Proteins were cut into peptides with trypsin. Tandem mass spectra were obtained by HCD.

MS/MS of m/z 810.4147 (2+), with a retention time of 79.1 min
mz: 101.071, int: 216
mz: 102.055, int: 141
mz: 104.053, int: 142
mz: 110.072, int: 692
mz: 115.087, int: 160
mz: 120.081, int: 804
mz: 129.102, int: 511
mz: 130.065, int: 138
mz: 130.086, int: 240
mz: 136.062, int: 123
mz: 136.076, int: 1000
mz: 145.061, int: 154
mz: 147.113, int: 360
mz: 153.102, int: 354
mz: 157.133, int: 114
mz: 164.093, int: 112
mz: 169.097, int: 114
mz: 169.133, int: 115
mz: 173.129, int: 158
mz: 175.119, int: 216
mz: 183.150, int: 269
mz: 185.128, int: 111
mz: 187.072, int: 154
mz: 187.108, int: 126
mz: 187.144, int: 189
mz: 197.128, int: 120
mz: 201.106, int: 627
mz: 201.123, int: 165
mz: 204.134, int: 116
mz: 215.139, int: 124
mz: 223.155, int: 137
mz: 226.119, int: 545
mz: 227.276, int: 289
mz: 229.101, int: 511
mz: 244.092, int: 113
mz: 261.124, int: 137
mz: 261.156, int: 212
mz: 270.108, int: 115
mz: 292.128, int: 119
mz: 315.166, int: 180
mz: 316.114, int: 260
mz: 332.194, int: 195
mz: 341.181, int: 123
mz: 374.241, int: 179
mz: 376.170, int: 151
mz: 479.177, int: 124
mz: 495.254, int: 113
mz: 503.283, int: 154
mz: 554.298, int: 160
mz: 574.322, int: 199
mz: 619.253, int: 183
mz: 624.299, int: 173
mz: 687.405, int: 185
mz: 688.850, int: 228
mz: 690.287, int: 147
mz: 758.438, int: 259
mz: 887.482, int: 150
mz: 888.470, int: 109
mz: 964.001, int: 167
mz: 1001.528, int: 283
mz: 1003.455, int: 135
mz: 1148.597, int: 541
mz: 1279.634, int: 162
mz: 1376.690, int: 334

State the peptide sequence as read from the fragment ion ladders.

The precursor, m/z 810.4147 with charge state 2+, has neutral mass 1618.815 Da.

y series from the C-terminal end, starting value H2O + H+ (19.018):
y1 147.113: +128.095 = K
y2 261.156: +114.043 = N
y3 374.241: +113.085 = L/I
y4 503.283: +129.042 = E
y5 574.322: +71.039 = A
y6 687.405: +113.083 = L/I
y7 758.438: +71.033 = A
y8 887.482: +129.044 = E
y9 1001.528: +114.046 = N
y10 1148.597: +147.069 = F
y11 1279.634: +131.037 = M
y12 1376.690: +97.056 = P
MH+ - last y ion: 243.13 = a mass that would fit D + K, or R + S

b fragments, read from the N-terminus, starting with one proton (1.007):
b? 145.061: +144.054 = a mass that would fit G + S
b? 341.181: +196.120 = a mass that would fit P + V

Across the two ladders, b 145.061 to the complement of y 1376.690: 99.08 = V

That gives [144.054 Da]VPMFNEALAELNK; these steps do not settle the rest. Read L as L or I.

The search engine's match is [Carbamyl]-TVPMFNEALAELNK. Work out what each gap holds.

The gap of 144.054 is [Carbamyl]-T, calculated 144.053.
The peptide's calculated mass is 1618.802 Da.

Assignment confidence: 0.90
Explained peaks:
147.113	y1
261.156	y2
374.241	y3
503.283	y4
574.322	y5
687.405	y6
758.438	y7
887.482	y8
1001.528	y9
1148.597	y10
1279.634	y11
1376.690	y12
688.850	y12²⁺
145.061	b1
341.181	b3
129.102	y1-H2O
130.086	y1-NH3
226.119	b2-H2O
376.170	int(PMF)
619.253	int(PMFNE)
102.055	imm E
104.053	imm M
120.081	imm F